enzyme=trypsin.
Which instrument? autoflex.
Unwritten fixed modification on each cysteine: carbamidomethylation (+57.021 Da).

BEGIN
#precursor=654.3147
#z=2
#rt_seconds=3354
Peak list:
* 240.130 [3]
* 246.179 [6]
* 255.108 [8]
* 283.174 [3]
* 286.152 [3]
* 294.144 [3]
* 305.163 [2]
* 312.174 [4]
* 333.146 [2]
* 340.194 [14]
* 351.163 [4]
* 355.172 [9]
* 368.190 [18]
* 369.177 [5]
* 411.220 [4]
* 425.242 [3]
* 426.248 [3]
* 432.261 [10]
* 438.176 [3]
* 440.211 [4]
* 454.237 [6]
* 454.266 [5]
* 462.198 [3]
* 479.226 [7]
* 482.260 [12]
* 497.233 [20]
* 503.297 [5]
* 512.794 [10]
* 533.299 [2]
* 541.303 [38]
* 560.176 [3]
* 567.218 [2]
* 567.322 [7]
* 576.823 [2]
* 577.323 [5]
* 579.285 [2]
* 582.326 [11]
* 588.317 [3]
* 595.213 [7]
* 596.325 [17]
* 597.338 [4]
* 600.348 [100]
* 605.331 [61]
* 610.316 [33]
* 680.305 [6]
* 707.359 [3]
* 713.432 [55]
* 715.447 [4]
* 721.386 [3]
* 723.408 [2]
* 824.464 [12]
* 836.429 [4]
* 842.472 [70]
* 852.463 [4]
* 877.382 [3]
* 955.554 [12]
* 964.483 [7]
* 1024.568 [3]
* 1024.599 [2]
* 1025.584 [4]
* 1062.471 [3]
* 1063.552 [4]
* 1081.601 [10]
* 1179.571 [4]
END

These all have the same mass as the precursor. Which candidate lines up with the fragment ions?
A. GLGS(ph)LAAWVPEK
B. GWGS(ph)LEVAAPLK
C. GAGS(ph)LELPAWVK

C - GAGS(ph)LELPAWVK. Count the b and y ions that match: 0 for A, 0 for B and 10 for C.

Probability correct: 99%
Labelled peaks: 246.179 is y2 | 432.261 is y3 | 503.297 is y4 | 600.348 is y5 | 713.432 is y6 | 842.472 is y7 | 955.554 is y8 | 1179.571 is y10 | 595.213 is b6 | 1062.471 is b10 | 824.464 is y7-H2O | 1024.568 is y9-H3PO4 | 512.794 is y9-H3PO4++ | 1081.601 is y10-H3PO4 | 541.303 is y10-H3PO4++ | 576.823 is y11-H3PO4++ | 255.108 is b4-H3PO4 | 368.190 is b5-H3PO4 | 497.233 is b6-H3PO4 | 610.316 is b7-H3PO4 | 707.359 is b8-H3PO4 | 964.483 is b10-H3PO4 | 1063.552 is b11-H3PO4 | 567.218 is a6 | 605.331 is parent-H3PO4++ | 286.152 is int WV | 355.172 is int PAW | 411.220 is int ELPA